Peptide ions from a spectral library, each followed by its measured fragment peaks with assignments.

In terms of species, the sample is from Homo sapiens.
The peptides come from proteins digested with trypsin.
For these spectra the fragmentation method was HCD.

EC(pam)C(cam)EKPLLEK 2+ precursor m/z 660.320
102.055 / 30 a1,
104.018 / 27,
129.102 / 158 y1-H2O,
130.031 / 42,
130.086 / 78 y1-NH3,
147.059 / 58,
147.113 / 216 y1,
153.065 / 28,
196.046 / 24,
240.134 / 30,
258.091 / 66,
258.124 / 25,
258.145 / 65 y2-H2O,
276.103 / 71 a2,
276.154 / 71 y2,
286.084 / 49 b2-H2O,
304.095 / 109 b2,
355.106 / 30,
373.117 / 42,
389.238 / 38 y3,
460.127 / 24,
470.129 / 41,
508.772 / 34 y8^2,
543.280 / 35,
587.268 / 25 b9^2,
595.796 / 134 y9^2,
599.377 / 98 y5,
642.307 / 52,
651.272 / 37,
651.314 / 999 prec-H2O^2,
658.194 / 25,
727.469 / 41 y6,
842.500 / 46,
870.437 / 30,
913.396 / 25 b7-H2O,
931.403 / 27 b7,
1016.547 / 136 y8,
1016.581 / 29,
1017.533 / 26,
1155.517 / 43 b9-H2O
Chance of being right: 0.90

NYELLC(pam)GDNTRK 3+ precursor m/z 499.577
101.071 / 127,
102.055 / 101 immonium E,
129.065 / 145,
136.076 / 185 immonium Y,
146.060 / 64,
147.058 / 36,
175.118 / 61,
205.098 / 37,
215.139 / 45,
241.081 / 34,
250.119 / 276 a2,
258.110 / 81,
259.094 / 43,
261.087 / 39 b2-NH3,
272.173 / 999,
278.113 / 108 b2,
369.141 / 61,
371.242 / 266,
387.153 / 60,
432.703 / 187 y7^2,
435.736 / 64,
461.563 / 49 y11^3,
482.222 / 50,
484.325 / 177,
488.226 / 272,
489.245 / 281 y8^2,
493.903 / 102 prec-NH3^3,
494.990 / 55,
545.787 / 261 y9^2,
601.302 / 182 y10-H2O^2,
610.311 / 462 y10^2,
612.384 / 215,
628.295 / 91,
690.357 / 68 y6,
691.844 / 82 y11^2,
696.837 / 149,
727.361 / 280,
741.426 / 191,
864.401 / 95 b7,
870.465 / 66
Chance of being right: 0.90